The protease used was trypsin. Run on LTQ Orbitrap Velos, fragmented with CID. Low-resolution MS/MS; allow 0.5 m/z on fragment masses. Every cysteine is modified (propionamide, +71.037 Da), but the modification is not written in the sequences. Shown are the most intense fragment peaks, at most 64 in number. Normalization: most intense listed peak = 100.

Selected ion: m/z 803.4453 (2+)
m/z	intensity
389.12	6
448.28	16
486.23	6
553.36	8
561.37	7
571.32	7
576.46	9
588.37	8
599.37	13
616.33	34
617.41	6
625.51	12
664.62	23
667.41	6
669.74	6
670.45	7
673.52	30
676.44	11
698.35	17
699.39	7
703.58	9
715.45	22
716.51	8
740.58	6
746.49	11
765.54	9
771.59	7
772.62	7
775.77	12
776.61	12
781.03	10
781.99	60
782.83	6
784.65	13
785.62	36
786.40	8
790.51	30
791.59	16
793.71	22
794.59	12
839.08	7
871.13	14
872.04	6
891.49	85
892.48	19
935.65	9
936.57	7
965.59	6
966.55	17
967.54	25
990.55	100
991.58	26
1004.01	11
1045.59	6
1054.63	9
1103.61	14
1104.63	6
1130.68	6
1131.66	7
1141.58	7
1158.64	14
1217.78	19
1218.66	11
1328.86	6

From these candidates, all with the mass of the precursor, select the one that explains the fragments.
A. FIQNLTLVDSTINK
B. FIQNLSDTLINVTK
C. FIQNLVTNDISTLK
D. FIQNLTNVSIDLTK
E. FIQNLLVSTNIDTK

FIQNLVTNDISTLK, listed as C.

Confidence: secure
Marked peaks: 389.12 -> b3; 448.28 -> y4; 486.23 -> b4-NH3; 561.37 -> y5; 588.37 -> a5; 599.37 -> b5-NH3; 616.33 -> b5; 617.41 -> b5 iso1; 673.52 -> y12 2+; 676.44 -> y6; 698.35 -> b6-NH3; 699.39 -> b6-NH3 iso1; 715.45 -> b6; 716.51 -> b6 iso1; 790.51 -> y7; 791.59 -> y7 iso1; 891.49 -> y8; 892.48 -> y8 iso1; 990.55 -> y9; 991.58 -> y9 iso1; 1045.59 -> b9; 1103.61 -> y10; 1104.63 -> y10 iso1; 1130.68 -> a10; 1141.58 -> b10-NH3; 1158.64 -> b10; 1217.78 -> y11; 1218.66 -> y11 iso1